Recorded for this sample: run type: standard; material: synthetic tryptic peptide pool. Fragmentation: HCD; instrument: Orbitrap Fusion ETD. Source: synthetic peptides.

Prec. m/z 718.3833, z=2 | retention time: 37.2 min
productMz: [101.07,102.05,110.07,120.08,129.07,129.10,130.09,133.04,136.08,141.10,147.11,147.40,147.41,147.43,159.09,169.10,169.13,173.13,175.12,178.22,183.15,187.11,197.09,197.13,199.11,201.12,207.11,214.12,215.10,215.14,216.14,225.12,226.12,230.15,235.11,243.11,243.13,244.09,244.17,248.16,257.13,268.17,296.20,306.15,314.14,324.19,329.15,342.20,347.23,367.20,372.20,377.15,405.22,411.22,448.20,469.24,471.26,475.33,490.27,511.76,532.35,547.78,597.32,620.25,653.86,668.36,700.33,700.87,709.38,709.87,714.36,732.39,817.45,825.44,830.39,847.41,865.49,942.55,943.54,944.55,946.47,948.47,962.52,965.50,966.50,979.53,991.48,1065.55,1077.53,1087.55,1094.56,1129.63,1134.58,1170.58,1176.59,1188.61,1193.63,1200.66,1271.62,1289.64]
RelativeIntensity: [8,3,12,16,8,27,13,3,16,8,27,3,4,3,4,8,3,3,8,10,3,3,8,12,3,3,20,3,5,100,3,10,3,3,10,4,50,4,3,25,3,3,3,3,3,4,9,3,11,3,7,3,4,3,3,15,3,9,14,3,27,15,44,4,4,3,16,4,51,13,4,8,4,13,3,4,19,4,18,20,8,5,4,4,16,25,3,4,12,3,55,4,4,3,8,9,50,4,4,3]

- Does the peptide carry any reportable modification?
  No modifications to list.

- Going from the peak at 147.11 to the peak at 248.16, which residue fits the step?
  The gap equals 101.05 and corresponds to threonine (T), which has a residue mass of 101.05.

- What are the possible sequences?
  EIVDNFWGKVTK (prob. 99%)

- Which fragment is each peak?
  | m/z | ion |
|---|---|
| 215.14 | a(2) |
| 1094.56 | y(9) |
| 709.38 | parent-H2O(2+) |
| 243.13 | b(2) |
| 1193.63 | y(10) |
| 597.32 | y(10)(2+) |
| 147.11 | y(1) |
| 532.35 | y(5) |
| 129.10 | y(1)-H2O |
| 248.16 | y(2) |
| 979.53 | y(8) |
| 865.49 | y(7) |
| 120.08 | imm(F) |
| 700.33 | b(6)-H2O |
| 547.78 | y(9)(2+) |
| 490.27 | y(8)(2+) |
| 709.87 | parent-NH3(2+) |
| 130.09 | y(1)-NH3 |
| 1077.53 | y(9)-NH3 |
| 347.23 | y(3) |
| 225.12 | b(2)-H2O |
| 475.33 | y(4) |
| 329.15 | internal VDN |
| 1188.61 | b(10) |
| 1176.59 | y(10)-NH3 |
| 372.20 | internal WGK |
| 215.10 | internal VD |
| 653.86 | y(11)(2+) |
| 324.19 | b(3)-H2O |
| 962.52 | y(8)-NH3 |
| 159.09 | imm(W) |
| 173.13 | internal VT-CO |
| 1289.64 | b(11) |
| 102.05 | a(1) |
| 201.12 | internal VT |
| 342.20 | b(3) |
| 448.20 | internal NFW |
| 1170.58 | b(10)-H2O |
| 187.11 | internal VD-CO |
| 230.15 | y(2)-H2O |
| 216.14 | a(2) isotope |
| 377.15 | internal DNF |

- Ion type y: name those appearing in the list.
  y1, y2, y3, y4, y5, y7, y8, y9, y10 and y11.